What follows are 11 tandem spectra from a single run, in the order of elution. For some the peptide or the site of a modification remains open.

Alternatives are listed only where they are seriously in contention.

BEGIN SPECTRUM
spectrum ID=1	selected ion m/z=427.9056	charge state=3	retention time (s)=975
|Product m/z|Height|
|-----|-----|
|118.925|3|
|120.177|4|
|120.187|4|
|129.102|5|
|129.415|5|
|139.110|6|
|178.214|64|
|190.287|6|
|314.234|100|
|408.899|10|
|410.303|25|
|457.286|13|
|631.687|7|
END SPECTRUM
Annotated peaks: -
Likeliest peptide: no reliable match
Precursor neutral mass: 1280.695 Da

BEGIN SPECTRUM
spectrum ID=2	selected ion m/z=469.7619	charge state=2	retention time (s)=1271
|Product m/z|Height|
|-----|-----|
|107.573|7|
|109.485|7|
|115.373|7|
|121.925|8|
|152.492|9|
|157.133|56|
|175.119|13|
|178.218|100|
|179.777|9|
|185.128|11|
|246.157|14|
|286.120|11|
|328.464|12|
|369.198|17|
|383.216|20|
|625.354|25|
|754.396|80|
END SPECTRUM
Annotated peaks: 175.119: y1, 625.354: y4, 754.396: y5, 185.128: b2, 157.133: a2
Likeliest peptide: ALEAHK[GG]R 0.65
Precursor neutral mass: 937.509 Da

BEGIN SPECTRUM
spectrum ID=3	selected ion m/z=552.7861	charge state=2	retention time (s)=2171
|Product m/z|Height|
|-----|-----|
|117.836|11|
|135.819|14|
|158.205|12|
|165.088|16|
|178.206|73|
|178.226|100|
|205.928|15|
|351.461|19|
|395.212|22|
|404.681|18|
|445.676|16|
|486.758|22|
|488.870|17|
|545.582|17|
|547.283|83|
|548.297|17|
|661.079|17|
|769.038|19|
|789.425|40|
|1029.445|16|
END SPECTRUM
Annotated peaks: 547.283: y5, 789.425: y6, 395.212: y6^2
Likeliest peptide: ESVK[GG]GSLDR 0.60
Precursor neutral mass: 1103.558 Da

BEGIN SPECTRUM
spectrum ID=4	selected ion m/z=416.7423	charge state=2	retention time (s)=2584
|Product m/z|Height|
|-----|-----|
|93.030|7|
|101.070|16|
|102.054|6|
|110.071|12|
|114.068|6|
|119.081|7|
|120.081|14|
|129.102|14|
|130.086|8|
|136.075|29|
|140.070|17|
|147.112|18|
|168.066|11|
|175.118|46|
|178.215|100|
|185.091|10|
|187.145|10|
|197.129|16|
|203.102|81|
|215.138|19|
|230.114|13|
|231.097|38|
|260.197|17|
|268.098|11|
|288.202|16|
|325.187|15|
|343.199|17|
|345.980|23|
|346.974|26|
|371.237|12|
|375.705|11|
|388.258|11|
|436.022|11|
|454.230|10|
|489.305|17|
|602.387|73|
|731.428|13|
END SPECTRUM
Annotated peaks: 147.112: y1, 260.197: y2, 388.258: y3, 489.305: y4, 602.387: y5, 731.428: y6, 231.097: b2, 129.102: y1-H2O, 130.086: y1-NH3, 203.102: a2, 325.187: internal LTQ-H2O, 343.199: internal LTQ, 101.070: imm(Q), 102.054: imm(E)
Likeliest peptide: TELTQIK 0.98
Mods: none | Calculated monoisotopic mass: 831.4702 Da | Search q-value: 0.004 | Precursor neutral mass: 831.470 Da

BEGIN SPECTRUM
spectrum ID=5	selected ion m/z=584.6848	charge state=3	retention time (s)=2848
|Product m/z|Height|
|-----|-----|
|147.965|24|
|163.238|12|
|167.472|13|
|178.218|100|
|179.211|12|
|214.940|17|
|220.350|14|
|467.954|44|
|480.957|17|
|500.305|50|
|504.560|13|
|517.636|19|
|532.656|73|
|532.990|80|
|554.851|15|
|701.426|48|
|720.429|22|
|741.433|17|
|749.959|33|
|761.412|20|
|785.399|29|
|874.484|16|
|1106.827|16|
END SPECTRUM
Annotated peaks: -
Likeliest peptide: no peptide assigned
Precursor neutral mass: 1751.033 Da

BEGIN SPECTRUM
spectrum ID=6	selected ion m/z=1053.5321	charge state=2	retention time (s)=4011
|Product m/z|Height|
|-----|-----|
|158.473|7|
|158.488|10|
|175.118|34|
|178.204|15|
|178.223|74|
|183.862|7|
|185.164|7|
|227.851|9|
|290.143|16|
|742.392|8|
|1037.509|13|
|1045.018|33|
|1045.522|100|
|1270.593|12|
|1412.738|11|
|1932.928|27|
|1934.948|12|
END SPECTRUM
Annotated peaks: -
Likeliest peptide: no peptide assigned
Precursor neutral mass: 2105.050 Da

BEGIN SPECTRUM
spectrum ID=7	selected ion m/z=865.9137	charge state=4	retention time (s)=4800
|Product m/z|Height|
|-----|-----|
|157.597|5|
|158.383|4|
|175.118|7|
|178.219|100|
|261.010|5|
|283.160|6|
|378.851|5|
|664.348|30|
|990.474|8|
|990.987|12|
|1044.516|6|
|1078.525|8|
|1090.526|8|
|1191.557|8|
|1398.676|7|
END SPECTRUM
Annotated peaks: -
Likeliest peptide: not identified
Precursor neutral mass: 3459.626 Da

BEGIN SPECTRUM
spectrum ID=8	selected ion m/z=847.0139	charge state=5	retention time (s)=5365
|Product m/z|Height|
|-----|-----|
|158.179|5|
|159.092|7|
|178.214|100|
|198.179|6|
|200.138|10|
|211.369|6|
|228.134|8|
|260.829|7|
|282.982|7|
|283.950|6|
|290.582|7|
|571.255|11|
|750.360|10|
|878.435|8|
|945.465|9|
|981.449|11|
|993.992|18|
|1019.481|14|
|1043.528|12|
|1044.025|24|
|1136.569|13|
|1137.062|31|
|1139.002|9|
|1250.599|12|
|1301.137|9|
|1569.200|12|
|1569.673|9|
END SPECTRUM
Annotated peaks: 1019.481: y10, 228.134: b2, 878.435: b8, 1250.599: b21^2, 1301.137: b22^2, 200.138: a2
Likeliest peptide: NLATAFM[Oxidation]IIHHPESTPHQSK[GG]ETQPEIGSSQESADAALK 0.60
Precursor neutral mass: 4230.033 Da

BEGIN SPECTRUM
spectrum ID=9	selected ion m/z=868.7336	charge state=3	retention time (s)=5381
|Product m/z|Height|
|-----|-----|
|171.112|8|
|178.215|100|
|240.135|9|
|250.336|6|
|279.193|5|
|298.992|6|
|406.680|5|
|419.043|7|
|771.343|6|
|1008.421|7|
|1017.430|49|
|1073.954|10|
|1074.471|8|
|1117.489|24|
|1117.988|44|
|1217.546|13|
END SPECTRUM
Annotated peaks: 1217.546: y21^2, 171.112: b2, 1074.471: b20^2
Likeliest peptide: GIGGM[Oxidation]K[GG]PSM[Oxidation]SDTNLAEAGHFFYK 0.30; GIGGM[Oxidation]KPSM[Oxidation]SDTNLAEAGHFFYK[GG] 0.15
The site of the modification is ambiguous.
Precursor neutral mass: 2603.179 Da

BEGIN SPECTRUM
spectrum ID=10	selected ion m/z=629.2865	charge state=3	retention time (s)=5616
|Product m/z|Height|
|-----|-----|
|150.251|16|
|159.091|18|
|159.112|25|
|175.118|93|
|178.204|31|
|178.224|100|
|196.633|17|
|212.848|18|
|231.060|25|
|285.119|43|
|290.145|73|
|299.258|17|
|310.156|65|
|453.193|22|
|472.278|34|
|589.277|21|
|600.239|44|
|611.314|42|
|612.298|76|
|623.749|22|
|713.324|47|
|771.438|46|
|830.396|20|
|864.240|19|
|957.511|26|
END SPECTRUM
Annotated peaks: -
Likeliest peptide: no confident match
Precursor neutral mass: 1884.838 Da

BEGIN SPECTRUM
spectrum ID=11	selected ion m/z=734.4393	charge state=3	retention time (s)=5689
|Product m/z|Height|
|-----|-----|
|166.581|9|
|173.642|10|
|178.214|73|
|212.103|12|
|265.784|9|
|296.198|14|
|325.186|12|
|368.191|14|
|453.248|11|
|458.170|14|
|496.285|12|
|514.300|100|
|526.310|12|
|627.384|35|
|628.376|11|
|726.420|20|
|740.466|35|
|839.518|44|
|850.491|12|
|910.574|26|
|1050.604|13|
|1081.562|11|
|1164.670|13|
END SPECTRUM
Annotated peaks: -
Likeliest peptide: no reliable match
Precursor neutral mass: 2200.296 Da

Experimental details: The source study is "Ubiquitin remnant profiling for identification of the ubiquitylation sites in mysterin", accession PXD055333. The sample comes from Homo sapiens. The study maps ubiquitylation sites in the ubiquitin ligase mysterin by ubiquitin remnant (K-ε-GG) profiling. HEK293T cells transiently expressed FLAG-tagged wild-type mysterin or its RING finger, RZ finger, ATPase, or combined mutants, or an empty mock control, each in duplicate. Experimental condition: strain: HEK293T; material: cells; genotype: mysterin RZ finger mutant (H4509A) overexpression; extract: K-ε-GG ubiquitin remnant peptide enrichment. Digestion protease: trypsin. The mass spectrometer used was Orbitrap Fusion Lumos, with HCD as the fragmentation method.